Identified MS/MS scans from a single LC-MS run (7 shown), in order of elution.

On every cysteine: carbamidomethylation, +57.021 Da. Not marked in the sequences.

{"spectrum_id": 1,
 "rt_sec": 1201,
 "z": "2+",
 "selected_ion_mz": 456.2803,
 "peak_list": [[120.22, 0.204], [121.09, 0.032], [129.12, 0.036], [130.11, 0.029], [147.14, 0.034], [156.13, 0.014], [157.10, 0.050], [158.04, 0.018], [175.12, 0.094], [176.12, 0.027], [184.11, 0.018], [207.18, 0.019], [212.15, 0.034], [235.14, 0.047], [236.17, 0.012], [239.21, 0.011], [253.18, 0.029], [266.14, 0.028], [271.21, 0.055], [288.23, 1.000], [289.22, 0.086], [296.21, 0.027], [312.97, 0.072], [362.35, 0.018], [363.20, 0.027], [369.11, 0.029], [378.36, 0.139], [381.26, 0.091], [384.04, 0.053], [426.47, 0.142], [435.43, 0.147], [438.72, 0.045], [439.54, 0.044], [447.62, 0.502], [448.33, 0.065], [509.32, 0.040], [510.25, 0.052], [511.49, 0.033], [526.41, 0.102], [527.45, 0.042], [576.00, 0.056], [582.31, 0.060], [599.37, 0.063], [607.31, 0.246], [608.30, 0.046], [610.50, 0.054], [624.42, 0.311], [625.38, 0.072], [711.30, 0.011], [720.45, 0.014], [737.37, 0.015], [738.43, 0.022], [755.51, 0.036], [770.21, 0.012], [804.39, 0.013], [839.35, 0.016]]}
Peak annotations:
175.12: y1 +R
288.23: y2 +L
599.37: y5 +PVD
755.51: y6 +R
378.36: y6++
509.32: b4
624.42: b5 +D
157.10: y1-H2O
271.21: y2-NH3
582.31: y5-NH3
738.43: y6-NH3
296.21: b2-NH3
607.31: b5-NH3
720.45: b6-NH3
129.12: a1
447.62: precursor-H2O++
608.30: b5-NH3 13C
625.38: b5 13C
First choice: RRPVDLR
Probability: 99%
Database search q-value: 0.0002

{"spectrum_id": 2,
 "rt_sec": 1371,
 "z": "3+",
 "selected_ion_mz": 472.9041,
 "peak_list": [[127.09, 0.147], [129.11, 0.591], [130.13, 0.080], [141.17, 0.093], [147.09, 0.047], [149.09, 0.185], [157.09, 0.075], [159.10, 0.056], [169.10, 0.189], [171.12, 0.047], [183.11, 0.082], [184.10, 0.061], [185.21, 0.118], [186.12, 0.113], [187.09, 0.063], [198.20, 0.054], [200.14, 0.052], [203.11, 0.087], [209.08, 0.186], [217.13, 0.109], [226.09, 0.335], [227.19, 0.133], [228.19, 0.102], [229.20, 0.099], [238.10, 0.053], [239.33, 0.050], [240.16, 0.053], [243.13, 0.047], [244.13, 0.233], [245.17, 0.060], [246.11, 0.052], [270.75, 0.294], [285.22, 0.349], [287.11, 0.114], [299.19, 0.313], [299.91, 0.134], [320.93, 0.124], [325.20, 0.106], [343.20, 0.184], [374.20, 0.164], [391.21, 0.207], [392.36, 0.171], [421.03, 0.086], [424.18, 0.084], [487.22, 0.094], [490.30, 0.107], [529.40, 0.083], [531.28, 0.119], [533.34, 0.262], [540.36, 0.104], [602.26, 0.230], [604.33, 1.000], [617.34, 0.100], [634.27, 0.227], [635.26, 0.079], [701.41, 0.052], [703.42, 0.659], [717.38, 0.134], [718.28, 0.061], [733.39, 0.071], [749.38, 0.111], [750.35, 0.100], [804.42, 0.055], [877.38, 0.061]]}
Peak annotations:
391.21: y3 +TDR
490.30: y4 +V
634.27: y6 +GS
749.38: y7 +D
877.38: y9 +GA
424.18: y12+++ +RVH
540.36: b4
270.75: b4++
299.19: b5++ +G
421.03: b8++ +ADG
157.09: y1-H2O
374.20: y3-NH3
287.11: b2-NH3
First choice: FRVHGADGSVTDR
Probability: 99%
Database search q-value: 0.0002

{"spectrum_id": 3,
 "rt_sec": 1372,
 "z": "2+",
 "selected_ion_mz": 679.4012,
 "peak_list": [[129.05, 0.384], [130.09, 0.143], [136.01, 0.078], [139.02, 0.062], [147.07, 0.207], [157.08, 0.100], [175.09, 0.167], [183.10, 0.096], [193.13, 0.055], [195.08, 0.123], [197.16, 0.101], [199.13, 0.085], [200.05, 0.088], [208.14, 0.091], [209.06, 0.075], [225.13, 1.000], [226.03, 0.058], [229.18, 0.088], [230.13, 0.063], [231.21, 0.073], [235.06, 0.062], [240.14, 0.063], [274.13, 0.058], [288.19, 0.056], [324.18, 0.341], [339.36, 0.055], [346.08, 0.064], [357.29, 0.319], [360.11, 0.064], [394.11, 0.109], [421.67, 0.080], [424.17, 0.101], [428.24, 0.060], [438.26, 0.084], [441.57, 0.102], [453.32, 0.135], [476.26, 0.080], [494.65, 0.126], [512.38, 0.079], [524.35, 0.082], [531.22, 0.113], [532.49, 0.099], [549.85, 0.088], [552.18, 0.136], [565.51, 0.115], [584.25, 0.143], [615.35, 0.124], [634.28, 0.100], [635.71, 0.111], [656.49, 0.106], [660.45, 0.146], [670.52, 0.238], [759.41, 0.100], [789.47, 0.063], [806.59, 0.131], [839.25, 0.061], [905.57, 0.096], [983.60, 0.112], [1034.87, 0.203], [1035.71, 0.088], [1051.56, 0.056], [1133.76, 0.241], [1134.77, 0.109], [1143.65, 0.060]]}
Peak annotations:
147.07: y1 +K
357.29: y3 +PI
806.59: y7
905.57: y8 +V
1133.76: y10 +VE
225.13: b2 +SH
324.18: b3 +V
552.18: b5 +EV
549.85: b10++
129.05: y1-H2O
339.36: y3-H2O
476.26: y4-H2O
789.47: y7-NH3
208.14: b2-NH3
983.60: b9-H2O
197.16: a2
524.35: a5
453.32: b4 or y8++
670.52: precursor-H2O++
1134.77: y10 13C
First choice: SHVEVALKHPIK
Probability: 99%
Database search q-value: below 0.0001

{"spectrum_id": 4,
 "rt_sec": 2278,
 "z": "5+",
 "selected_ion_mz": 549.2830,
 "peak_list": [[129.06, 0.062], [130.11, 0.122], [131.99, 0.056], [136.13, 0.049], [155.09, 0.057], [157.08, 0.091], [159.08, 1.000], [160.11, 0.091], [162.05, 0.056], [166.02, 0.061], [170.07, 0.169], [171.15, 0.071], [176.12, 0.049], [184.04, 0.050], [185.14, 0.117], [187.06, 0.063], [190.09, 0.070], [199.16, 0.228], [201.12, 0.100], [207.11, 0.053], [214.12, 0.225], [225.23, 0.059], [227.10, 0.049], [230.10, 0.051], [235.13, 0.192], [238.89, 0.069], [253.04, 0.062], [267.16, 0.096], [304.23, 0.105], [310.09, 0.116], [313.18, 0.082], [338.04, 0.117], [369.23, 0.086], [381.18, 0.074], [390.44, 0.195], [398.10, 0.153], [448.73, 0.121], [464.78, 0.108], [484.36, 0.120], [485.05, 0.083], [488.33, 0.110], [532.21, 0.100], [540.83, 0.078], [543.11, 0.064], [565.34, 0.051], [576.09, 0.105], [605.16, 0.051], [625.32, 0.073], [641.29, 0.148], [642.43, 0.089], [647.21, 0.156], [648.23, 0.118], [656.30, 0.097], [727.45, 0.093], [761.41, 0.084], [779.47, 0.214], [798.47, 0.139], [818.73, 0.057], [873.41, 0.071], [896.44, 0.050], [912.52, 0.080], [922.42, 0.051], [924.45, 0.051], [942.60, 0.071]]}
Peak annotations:
488.33: y4
625.32: y5 +H
313.18: y5++
779.47: y7 +PG
390.44: y7++
942.60: y8 +Y
818.73: y15++
227.10: b2 +LL
484.36: b5 +AGE
873.41: b8 +HHD
647.21: b12++
157.08: y1-H2O
369.23: y3-H2O
761.41: y7-H2O
924.45: y8-H2O
199.16: a2
136.13: imm(Y)
First choice: LLAGEHHDPHSVLGAHEYPGHTVIR
Probability: 90%
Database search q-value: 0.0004

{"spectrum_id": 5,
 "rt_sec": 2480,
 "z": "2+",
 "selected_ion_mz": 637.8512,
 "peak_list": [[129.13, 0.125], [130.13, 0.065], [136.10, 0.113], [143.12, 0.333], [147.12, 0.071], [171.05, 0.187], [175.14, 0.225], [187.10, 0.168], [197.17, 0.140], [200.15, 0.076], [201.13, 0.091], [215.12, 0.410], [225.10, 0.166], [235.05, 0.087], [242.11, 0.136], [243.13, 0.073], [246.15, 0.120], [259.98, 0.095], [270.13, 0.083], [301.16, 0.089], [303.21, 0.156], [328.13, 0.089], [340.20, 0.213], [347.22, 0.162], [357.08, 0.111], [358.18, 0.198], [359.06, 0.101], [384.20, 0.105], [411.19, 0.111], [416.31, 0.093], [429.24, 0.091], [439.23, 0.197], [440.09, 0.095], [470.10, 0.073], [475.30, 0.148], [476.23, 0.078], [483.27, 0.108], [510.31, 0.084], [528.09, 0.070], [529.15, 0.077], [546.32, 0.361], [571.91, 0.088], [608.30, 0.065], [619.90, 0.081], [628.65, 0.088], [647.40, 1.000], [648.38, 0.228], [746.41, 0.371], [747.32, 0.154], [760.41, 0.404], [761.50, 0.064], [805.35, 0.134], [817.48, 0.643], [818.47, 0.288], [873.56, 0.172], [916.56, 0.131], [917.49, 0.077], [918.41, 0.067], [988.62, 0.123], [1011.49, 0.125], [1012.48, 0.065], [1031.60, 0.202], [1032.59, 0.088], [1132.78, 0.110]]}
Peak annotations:
147.12: y1 +K
246.15: y2 +V
347.22: y3 +T
475.30: y4 +Q
546.32: y5 +A
647.40: y6 +T
760.41: y7 +L
873.56: y8 +L
988.62: y9 +D
1132.78: y11 +GS
143.12: b2 +AA
200.15: b3 +G
129.13: y1-H2O
384.20: b5-H2O
1011.49: b11-H2O
648.38: y6 13C
761.50: y7 13C
First choice: AAGSDLLTAQTVK
Probability: 99%
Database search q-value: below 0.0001

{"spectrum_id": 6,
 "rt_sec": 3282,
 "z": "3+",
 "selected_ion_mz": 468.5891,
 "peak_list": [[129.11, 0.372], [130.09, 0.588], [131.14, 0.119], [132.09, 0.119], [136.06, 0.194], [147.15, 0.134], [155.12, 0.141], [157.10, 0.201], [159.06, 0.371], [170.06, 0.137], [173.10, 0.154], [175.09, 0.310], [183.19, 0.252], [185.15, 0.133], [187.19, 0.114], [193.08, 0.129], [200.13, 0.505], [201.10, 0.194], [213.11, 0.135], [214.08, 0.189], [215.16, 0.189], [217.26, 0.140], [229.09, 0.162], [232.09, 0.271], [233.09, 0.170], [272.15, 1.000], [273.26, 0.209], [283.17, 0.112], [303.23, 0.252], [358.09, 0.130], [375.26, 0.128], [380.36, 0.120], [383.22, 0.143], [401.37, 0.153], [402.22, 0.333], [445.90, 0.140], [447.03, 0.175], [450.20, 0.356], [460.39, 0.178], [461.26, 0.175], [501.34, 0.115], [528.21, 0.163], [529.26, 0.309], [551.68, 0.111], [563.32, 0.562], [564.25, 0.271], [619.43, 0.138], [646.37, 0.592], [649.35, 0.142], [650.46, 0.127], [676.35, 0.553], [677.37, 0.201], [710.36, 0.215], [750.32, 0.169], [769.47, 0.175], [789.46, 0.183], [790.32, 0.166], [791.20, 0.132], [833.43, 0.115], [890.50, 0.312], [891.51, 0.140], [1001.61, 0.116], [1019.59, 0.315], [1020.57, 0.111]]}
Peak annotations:
175.09: y1 +R
272.15: y2 +P
529.26: y4 +KE
676.35: y5 +F
789.46: y6 +I
890.50: y7 +T
445.90: y7++
1019.59: y8 +E
229.09: b2 +ID
157.10: y1-H2O
383.22: y3-H2O
710.36: b7-H2O
677.37: y5 13C
891.51: y7 13C
1020.57: y8 13C
First choice: IDGVETIFKEPR
Probability: 99%
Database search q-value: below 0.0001

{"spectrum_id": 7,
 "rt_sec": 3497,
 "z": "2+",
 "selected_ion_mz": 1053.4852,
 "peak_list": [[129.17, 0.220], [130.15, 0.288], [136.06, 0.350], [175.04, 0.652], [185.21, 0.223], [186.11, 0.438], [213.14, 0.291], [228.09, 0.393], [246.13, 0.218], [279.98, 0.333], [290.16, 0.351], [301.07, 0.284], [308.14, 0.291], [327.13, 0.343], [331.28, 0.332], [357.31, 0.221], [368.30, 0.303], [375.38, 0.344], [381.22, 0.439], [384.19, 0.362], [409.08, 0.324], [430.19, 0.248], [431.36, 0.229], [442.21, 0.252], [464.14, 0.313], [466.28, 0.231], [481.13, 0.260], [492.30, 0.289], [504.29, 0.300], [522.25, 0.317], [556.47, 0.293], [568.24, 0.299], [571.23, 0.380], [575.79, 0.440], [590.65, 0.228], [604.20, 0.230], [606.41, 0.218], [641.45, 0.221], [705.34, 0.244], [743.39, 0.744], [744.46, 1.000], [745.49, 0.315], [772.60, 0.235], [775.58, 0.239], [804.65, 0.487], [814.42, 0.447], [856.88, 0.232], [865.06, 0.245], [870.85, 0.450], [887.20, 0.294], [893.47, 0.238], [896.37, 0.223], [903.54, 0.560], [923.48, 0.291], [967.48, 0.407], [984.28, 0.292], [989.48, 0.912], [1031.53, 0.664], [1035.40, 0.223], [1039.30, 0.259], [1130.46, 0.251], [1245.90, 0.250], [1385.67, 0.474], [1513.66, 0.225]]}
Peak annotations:
175.04: y1 +R
1031.53: y8
1130.46: y9 +V
1513.66: y13
246.13: b3 +TSG
409.08: b4 +Y
522.25: b5 +L
228.09: b3-H2O
504.29: b5-H2O
136.06: imm(Y)
First choice: TSGYLAGPNDVYVSM(ox)NM(ox)VR
Probability: 90%
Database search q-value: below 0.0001

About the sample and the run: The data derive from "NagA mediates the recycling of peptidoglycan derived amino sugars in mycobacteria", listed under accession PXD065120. The biological material was derived from Mycolicibacterium smegmatis. The sample: material: whole cells; medium: Middlebrook 7H9; time: mid-exponential phase (OD600 0.8); genotype: nagA deletion mutant. Peptides were produced with trypsin as the protease. The spectra were recorded on Orbitrap Fusion. MS2 resolution: low (0.5 m/z tolerance).